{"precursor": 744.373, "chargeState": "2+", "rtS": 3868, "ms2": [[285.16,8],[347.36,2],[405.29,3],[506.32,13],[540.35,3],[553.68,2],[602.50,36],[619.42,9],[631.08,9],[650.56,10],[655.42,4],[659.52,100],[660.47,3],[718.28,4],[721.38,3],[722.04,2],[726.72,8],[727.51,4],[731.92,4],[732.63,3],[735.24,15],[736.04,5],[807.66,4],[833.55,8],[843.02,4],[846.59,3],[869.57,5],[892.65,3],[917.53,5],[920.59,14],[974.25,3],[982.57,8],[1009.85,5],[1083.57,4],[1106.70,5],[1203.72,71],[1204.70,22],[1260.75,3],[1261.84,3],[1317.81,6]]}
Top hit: GINPWSDVLTEEK (near certain, 99%)
Modifications: none | Theoretical neutral mass: 1486.7304 Da | Cleavages seen: 8 of 12 | Organism: Clostridioides difficile
Assignments: 285.16 b3, 405.29 y3, 506.32 y4, 540.35 a5, 602.50 y10^2, 619.42 y5, 650.56 y11-18^2, 655.42 b6, 659.52 y11^2, 735.24 parent-18^2, 833.55 y7, 869.57 b8, 920.59 y8, 982.57 b9, 1083.57 b10, 1106.70 y9, 1203.72 y10, 1204.70 y10 13C, 1317.81 y11

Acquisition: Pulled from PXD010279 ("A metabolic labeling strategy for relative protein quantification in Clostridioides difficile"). Taxon: Clostridioides difficile 630. Cytosolic protein from sonicated cells, 14N sample mixed 1:1 with 15N heavy standard, SDS-PAGE with 10 gel slices, in-gel trypsin digestion, iRT peptides; nanoLC C18 80 min gradient, LTQ Orbitrap Velos Pro, top-20 DDA. Sample details: strain: 630Δerm; material: cells; extract: cytosolic protein fraction; medium: brain heart infusion (BHI) complex medium; time: late exponential phase; internal standard: 15N-labelled cells grown on 15N-CDCM. Protease for the digest: trypsin. How were the spectra acquired? On LTQ Orbitrap Velos, using CID. Expect fragment mass errors of up to 0.5 m/z.